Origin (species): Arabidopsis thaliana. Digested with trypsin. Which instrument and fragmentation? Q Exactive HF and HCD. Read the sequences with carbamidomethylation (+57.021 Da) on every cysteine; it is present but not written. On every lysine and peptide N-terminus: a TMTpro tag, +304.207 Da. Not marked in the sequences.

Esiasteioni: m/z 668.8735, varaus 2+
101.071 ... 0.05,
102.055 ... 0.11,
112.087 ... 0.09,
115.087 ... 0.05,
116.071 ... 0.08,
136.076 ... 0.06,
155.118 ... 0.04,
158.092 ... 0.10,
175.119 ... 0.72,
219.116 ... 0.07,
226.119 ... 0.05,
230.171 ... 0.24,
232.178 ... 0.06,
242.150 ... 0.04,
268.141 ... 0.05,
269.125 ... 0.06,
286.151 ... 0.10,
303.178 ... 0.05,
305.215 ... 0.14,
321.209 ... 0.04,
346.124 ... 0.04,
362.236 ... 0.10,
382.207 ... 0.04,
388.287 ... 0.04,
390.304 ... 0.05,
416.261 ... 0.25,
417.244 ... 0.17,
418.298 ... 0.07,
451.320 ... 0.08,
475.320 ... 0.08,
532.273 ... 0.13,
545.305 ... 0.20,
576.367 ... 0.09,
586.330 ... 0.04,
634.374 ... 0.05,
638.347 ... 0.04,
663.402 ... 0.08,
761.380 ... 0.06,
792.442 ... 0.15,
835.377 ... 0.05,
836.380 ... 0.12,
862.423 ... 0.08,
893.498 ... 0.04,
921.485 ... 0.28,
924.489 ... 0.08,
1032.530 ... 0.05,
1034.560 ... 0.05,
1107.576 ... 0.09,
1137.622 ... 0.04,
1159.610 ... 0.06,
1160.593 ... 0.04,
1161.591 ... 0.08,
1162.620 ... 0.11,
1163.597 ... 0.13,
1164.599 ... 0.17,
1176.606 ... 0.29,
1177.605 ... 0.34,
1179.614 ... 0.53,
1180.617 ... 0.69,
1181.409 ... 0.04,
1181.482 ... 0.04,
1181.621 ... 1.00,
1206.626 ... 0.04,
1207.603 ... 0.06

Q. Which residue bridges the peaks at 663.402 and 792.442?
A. Taking the difference yields 129.040, in agreement with glutamate (E), residue mass 129.043.

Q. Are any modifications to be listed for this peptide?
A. No modification to report.

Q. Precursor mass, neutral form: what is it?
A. First m/z − 1.00728, then × 2: 1335.732 Da.

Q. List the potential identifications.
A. GLTSEELQR
Assignment confidence: secure, 99%
Other possibilities: nothing close

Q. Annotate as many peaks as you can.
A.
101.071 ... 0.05 imm(Q),
102.055 ... 0.11 imm(E),
112.087 ... 0.09 imm(R-NH3),
115.087 ... 0.05 none,
116.071 ... 0.08 none,
136.076 ... 0.06 none,
155.118 ... 0.04 none,
158.092 ... 0.10 y1-NH3,
175.119 ... 0.72 y1,
219.116 ... 0.07 none,
226.119 ... 0.05 none,
230.171 ... 0.24 none,
232.178 ... 0.06 none,
242.150 ... 0.04 none,
268.141 ... 0.05 none,
269.125 ... 0.06 none,
286.151 ... 0.10 y2-NH3,
303.178 ... 0.05 y2,
305.215 ... 0.14 intact tag,
321.209 ... 0.04 none,
346.124 ... 0.04 int(SEE),
362.236 ... 0.10 b1,
382.207 ... 0.04 none,
388.287 ... 0.04 none,
390.304 ... 0.05 none,
416.261 ... 0.25 y3,
417.244 ... 0.17 none,
418.298 ... 0.07 none,
451.320 ... 0.08 none,
475.320 ... 0.08 b2,
532.273 ... 0.13 none,
545.305 ... 0.20 y4,
576.367 ... 0.09 b3,
586.330 ... 0.04 none,
634.374 ... 0.05 none,
638.347 ... 0.04 none,
663.402 ... 0.08 b4,
761.380 ... 0.06 y6,
792.442 ... 0.15 b5,
835.377 ... 0.05 none,
836.380 ... 0.12 none,
862.423 ... 0.08 y7,
893.498 ... 0.04 none,
921.485 ... 0.28 b6,
924.489 ... 0.08 none,
1032.530 ... 0.05 none,
1034.560 ... 0.05 b7,
1107.576 ... 0.09 none,
1137.622 ... 0.04 none,
1159.610 ... 0.06 none,
1160.593 ... 0.04 none,
1161.591 ... 0.08 none,
1162.620 ... 0.11 b8,
1163.597 ... 0.13 none,
1164.599 ... 0.17 none,
1176.606 ... 0.29 none,
1177.605 ... 0.34 none,
1179.614 ... 0.53 none,
1180.617 ... 0.69 none,
1181.409 ... 0.04 none,
1181.482 ... 0.04 none,
1181.621 ... 1.00 none,
1206.626 ... 0.04 none,
1207.603 ... 0.06 none

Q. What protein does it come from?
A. Uridine/cytidine kinase UKL1, chloroplastic (UKL1, Q9FKS0), residues 102 to 110 (not unique: other genes encoding it, 1).

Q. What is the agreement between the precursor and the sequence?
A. Taking 668.8732 as the calculated m/z, the error equals +0.4 ppm.

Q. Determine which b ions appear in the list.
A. b1, b2, b3, b4, b5, b6, b7 and b8.